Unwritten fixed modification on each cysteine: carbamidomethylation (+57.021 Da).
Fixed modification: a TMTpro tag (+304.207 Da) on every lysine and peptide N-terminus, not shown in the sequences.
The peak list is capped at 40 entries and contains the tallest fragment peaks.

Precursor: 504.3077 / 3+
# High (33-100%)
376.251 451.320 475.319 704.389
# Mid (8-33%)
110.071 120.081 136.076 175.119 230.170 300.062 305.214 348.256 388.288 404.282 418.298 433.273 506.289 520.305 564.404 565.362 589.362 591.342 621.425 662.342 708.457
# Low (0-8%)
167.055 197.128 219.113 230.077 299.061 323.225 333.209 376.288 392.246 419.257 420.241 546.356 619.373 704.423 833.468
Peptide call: AVNDVSGLK (99%)
Modified residues: only the fixed ones | Mass error: +0.1 ppm | Intensity explained: 59% | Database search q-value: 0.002 | Source protein: Probable rRNA-processing protein EBP2 (Ebna1bp2, Q9D903) | Organism: Mus musculus | Order not fixed by the main ion series: none
What each peak is: y1 at 451.320; y2 at 564.404; y3 at 621.425; y4 at 708.457; b1 at 376.251; b2 at 475.319; b3 at 589.362; b4 at 704.389; a1 at 348.256; int ND at 230.077; tag ion at 305.214

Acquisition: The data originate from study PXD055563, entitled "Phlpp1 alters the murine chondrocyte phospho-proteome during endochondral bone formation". The sample originates from Mus musculus. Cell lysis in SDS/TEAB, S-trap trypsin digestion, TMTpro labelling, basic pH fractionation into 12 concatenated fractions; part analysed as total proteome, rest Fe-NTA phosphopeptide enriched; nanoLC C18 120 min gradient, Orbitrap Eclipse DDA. The sample: material: chondrocytes; extract: total protein (unenriched); fraction: 06. Digestion: trypsin.